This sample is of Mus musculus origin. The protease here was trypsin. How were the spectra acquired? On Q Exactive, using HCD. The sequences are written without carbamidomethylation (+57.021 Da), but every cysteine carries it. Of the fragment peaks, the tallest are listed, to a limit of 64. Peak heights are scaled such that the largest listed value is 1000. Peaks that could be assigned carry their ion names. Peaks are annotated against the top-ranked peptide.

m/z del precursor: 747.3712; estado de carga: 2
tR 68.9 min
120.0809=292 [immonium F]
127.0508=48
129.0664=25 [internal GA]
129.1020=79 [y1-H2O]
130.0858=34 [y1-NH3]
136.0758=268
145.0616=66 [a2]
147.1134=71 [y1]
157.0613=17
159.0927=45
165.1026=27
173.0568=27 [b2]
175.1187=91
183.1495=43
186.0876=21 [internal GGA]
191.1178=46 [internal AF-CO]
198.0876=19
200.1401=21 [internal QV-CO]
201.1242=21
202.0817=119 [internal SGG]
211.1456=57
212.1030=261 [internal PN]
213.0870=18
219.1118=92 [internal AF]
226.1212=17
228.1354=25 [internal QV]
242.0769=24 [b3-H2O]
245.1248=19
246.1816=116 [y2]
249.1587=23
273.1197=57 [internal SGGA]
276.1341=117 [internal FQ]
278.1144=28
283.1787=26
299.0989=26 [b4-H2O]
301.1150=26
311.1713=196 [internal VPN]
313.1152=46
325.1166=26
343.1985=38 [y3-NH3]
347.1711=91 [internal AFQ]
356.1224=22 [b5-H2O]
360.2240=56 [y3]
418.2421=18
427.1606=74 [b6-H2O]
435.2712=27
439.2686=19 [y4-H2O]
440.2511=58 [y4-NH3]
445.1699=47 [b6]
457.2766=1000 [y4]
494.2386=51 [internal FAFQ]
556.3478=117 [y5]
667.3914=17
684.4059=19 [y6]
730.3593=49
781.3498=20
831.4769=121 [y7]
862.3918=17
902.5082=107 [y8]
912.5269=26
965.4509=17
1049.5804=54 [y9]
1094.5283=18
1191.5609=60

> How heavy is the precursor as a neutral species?
Neutral mass: 1492.728 Da; formula: (m/z − 1.00728) × 2.

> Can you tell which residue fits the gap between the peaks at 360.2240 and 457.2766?
The separation is 97.0526, consistent with proline (P) at residue mass 97.0528.

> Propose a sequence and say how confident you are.
GDSGGAFAFQVPNVK (confidence 99%)

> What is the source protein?
Complement C1s-1 subcomponent (C1s2, Q8CFG8), residues 629 to 643.

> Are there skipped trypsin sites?
No.

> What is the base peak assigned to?
m/z 457.2766 is y4: the last 4 residues (PNVK), charge 1+.

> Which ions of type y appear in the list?
y1, y2, y3, y4, y5, y6, y7, y8 and y9.